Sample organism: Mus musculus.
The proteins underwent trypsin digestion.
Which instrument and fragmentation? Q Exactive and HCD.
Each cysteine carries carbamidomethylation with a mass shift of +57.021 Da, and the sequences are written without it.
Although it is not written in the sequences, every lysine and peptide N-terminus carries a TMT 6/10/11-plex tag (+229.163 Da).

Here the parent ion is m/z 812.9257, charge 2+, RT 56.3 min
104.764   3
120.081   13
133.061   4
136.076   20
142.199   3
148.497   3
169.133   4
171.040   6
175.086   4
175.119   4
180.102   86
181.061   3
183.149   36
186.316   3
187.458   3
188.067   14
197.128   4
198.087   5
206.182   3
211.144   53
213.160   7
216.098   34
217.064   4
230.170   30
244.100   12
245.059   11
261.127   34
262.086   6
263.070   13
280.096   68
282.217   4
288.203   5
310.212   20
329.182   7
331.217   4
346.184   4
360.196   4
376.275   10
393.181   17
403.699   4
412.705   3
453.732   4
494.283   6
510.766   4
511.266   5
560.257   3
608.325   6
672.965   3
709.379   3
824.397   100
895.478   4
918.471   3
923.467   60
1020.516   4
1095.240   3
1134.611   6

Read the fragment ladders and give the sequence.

The precursor at m/z 812.9257 with charge 2+ has a neutral mass of 1623.837 Da.

y series from the C-terminal end, starting value H2O + H+ (19.018):
y1 133.061: +114.043 = N
y2 280.096: +147.035 = M(+15.99)
y3 393.181: +113.085 = L/I
Spacing between the final y ion and MH+: 1231.66 = residues left unassigned

b series, read from the N-terminus, beginning at a proton (1.007):
b1 331.217: +330.210 = T with the terminal +229.16
b2 494.283: +163.066 = Y
b3 608.325: +114.042 = N
b4 709.379: +101.054 = T
b5 824.397: +115.018 = D
b6 923.467: +99.070 = V
b7 1020.516: +97.049 = P

Across the two ladders, b 1020.516 to the complement of y 393.181: 212.15 = a gap that fits L/I + V (order open)

These steps get as far as TYNTDVP<212.15>LM(ox)N, leaving the gaps open. Read L as L or I.

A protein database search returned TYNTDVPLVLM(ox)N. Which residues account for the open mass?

212.15 = LV (calculated 212.152)
Whole peptide: calculated 1623.838 Da, measured 1623.837.

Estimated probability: 99%
Matched peaks: 133.06 is y1, 136.08 is immonium Y, 216.10 is y2-CH4SO, 230.17 is intact tag, 262.09 is y2-H2O, 263.07 is y2-NH3, 280.10 is y2, 310.21 is int. VPL, 329.18 is y3-CH4SO, 331.22 is b1, 360.20 is int. VLM(ox), 393.18 is y3, 494.28 is b2, 608.33 is b3, 709.38 is b4, 824.40 is b5, 895.48 is a6, 923.47 is b6, 1020.52 is b7